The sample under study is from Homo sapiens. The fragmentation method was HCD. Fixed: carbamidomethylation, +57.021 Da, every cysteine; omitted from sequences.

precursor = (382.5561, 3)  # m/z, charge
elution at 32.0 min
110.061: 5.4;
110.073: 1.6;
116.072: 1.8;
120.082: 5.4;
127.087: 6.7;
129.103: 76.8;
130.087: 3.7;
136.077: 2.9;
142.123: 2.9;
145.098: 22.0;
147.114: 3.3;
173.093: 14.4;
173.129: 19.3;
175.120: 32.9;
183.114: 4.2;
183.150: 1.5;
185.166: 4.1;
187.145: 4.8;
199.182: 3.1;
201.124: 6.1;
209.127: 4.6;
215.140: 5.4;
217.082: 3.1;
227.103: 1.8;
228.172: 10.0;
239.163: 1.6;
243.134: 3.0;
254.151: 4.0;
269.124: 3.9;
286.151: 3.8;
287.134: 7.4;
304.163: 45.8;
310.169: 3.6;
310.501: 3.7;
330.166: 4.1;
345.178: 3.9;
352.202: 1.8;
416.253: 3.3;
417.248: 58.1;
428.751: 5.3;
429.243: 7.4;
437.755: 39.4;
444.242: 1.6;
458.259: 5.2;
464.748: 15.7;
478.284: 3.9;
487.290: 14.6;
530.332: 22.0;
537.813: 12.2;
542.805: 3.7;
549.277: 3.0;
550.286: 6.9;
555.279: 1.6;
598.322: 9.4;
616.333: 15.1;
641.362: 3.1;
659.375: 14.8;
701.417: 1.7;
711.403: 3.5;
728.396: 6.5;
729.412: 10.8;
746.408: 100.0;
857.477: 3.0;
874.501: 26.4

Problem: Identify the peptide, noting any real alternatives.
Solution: ATVKSELIER
How sure: very high
Other contenders: n/a

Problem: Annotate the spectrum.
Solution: 145.10 [a2], 173.09 [b2], 173.13 [internal-TV-28], 175.12 [y1], 183.11 [internal-TV-18], 201.12 [internal-TV], 209.13 [y3^2], 215.14 [internal-EL-28], 217.08 [internal-SE], 228.17 [internal-VK], 243.13 [internal-EL], 254.15 [b3-18], 286.15 [y2-18], 287.13 [y2-17], 304.16 [y2], 330.17 [internal-SEL], 345.18 [internal-KSE], 416.25 [internal-TVKS], 417.25 [y3], 428.75 [y7-18^2], 429.24 [y7-17^2], 437.76 [y7^2], 478.28 [y8-18^2], 487.29 [b5], 530.33 [y4], 537.81 [y9^2], 598.32 [b6-18], 616.33 [b6], 641.36 [y5-18], 659.38 [y5], 711.40 [b7-18], 728.40 [y6-18], 729.41 [b7], 746.41 [y6], 857.48 [y7-17], 874.50 [y7]

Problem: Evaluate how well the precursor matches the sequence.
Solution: Using the theoretical m/z of 382.5557, one obtains an error of +1.1 ppm.